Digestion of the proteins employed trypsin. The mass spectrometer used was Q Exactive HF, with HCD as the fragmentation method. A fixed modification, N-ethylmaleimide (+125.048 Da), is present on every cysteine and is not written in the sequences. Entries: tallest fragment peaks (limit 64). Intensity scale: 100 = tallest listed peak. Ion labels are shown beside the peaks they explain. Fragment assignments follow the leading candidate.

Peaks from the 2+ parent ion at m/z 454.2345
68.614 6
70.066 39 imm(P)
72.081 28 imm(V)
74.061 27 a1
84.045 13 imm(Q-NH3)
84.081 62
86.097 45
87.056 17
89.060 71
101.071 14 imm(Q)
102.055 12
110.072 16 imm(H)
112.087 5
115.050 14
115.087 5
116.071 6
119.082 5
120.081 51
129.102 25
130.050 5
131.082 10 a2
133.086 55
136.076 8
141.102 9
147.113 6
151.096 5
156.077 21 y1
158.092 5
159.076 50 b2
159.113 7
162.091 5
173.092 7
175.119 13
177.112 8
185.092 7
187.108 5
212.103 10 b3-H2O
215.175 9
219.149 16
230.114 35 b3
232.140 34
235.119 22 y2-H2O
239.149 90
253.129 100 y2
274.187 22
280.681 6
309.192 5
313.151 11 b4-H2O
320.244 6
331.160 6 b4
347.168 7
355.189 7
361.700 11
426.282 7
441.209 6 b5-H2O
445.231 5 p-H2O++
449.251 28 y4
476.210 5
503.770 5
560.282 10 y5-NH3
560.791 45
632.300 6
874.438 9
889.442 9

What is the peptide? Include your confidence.
TGATQPVPH
Confidence in the match: 0.99

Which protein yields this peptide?
Small ribosomal subunit protein eS8 (rps-8, P48156), residues 14 to 22.

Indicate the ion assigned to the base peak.
The identity of the m/z 253.129 peak is y2: the last 2 residues (PH), charge 1+.

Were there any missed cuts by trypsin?
Zero missed sites.

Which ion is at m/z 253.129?
That's y2 at m/z 253.129, in other words the last 2 residues (PH), charge 1+.